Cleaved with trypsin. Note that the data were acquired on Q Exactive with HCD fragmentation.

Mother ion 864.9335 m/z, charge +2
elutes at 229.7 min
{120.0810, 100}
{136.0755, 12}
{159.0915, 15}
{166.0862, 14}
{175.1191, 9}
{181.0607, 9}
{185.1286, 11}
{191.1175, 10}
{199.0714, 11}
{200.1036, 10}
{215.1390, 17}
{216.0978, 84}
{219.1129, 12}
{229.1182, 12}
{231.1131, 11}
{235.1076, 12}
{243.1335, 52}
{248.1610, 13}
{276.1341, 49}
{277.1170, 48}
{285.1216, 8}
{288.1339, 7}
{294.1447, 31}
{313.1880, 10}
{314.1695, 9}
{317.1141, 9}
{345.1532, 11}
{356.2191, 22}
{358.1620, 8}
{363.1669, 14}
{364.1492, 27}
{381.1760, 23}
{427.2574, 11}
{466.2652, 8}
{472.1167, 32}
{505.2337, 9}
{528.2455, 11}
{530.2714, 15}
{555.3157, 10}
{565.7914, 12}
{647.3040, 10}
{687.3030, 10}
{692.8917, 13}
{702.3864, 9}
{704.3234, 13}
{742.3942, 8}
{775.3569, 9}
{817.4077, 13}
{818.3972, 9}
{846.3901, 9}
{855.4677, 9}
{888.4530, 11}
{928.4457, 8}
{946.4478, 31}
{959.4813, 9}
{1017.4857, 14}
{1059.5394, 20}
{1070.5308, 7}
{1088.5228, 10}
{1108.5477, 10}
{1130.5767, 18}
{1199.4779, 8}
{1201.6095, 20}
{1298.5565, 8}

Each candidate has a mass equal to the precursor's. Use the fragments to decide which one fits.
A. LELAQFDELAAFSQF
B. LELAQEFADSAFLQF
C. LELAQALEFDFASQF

Chosen: A (LELAQFDELAAFSQF).

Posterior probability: 0.99
Annotation:
166.0862	y1
294.1447	y2
381.1760	y3
528.2455	y4
243.1335	b2
356.2191	b3
427.2574	b4
555.3157	b5
702.3864	b6
817.4077	b7
946.4478	b8
1059.5394	b9
1130.5767	b10
1201.6095	b11
276.1341	y2-H2O
277.1170	y2-NH3
363.1669	y3-H2O
364.1492	y3-NH3
928.4457	b8-H2O
215.1390	a2
185.1286	int. LA
191.1175	int. AF-CO
200.1036	int. AQ
216.0978	int. SQ
219.1129	int. AF
235.1076	int. FS
313.1880	int. LAQ
314.1695	int. ELA
358.1620	int. DEL
120.0810	imm(F)